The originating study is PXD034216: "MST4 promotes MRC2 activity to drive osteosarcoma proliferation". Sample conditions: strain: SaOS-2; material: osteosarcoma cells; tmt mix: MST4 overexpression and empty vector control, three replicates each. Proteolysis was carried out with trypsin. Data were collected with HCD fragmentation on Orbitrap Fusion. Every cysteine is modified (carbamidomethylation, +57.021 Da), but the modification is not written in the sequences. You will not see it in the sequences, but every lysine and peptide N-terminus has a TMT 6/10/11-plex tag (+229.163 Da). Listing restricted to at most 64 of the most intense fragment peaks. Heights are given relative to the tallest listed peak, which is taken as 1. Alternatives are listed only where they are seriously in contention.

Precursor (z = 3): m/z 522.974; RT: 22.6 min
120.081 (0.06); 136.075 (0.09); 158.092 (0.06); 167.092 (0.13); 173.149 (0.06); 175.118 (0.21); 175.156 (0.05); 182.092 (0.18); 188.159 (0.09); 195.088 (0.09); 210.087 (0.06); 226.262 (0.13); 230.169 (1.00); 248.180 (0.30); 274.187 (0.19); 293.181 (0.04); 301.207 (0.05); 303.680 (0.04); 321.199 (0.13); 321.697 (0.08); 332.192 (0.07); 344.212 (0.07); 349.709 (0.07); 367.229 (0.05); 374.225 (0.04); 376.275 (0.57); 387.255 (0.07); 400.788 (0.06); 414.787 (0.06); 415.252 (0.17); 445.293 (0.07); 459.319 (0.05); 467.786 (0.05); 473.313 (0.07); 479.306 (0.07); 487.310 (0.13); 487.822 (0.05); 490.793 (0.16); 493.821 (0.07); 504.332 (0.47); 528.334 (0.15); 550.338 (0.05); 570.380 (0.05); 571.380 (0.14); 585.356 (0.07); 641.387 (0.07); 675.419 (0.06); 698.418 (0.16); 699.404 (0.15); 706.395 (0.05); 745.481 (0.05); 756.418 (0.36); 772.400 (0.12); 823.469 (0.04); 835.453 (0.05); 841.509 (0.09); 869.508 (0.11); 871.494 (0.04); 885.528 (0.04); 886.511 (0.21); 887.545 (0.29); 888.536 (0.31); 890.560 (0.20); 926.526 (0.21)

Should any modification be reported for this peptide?
None to report.

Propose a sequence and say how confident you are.
NAIGGGGIGHQK - confident, 99%

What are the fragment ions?
cleaved tag 230.169 | y3++ 321.199 | b1 344.212 | y4++ 349.709 | y1 376.275 | a2 387.255 | b2 415.252 | y2-NH3 487.310 | y2 504.332 | b3 528.334 | b4 585.356 | y3 641.387 | y4 698.418 | b6 699.404 | b7 756.418 | a8 841.509 | b8 869.508 | b9 926.526

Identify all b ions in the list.
b1, b2, b3, b4, b6, b7, b8 and b9.